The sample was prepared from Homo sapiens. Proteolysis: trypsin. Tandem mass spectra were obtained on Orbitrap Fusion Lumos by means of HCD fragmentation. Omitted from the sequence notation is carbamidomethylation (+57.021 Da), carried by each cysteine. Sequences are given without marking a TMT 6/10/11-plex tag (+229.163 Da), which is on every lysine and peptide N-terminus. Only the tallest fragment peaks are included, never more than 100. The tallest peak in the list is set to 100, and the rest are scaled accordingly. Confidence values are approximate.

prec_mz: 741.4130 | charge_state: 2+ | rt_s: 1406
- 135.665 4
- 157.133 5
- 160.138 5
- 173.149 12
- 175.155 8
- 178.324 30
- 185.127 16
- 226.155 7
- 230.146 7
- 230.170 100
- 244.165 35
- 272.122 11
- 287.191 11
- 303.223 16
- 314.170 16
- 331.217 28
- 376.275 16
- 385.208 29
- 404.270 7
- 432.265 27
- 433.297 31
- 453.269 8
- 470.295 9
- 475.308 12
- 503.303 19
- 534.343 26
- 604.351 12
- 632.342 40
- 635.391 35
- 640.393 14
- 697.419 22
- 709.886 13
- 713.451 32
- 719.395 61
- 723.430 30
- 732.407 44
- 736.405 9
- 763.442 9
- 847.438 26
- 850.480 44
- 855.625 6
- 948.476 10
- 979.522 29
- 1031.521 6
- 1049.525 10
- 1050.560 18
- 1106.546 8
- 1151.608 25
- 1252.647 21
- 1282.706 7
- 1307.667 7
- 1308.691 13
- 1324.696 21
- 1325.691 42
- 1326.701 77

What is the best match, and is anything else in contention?
TTAESQTTGK
P(correct): 0.99

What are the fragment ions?
230.170 cleaved tag, 303.223 a1, 331.217 b1, 376.275 y1, 404.270 a2, 432.265 b2, 433.297 y2, 475.308 a3, 503.303 b3, 534.343 y3, 604.351 a4, 632.342 b4, 635.391 y4, 732.407 p-H2O(2+), 763.442 y5, 847.438 b6, 850.480 y6, 948.476 b7, 979.522 y7, 1031.521 b8-H2O, 1049.525 b8, 1050.560 y8, 1106.546 b9, 1151.608 y9

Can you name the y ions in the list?
y1, y2, y3, y4, y5, y6, y7, y8 and y9.

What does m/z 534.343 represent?
m/z 534.343 is due to y3, that is, the last 3 residues (TGK), charge 1+.

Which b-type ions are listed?
b1, b2, b3, b4, b6, b7, b8 and b9.

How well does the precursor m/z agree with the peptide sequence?
Theoretical m/z = 741.4142, thus error = -1.6 ppm.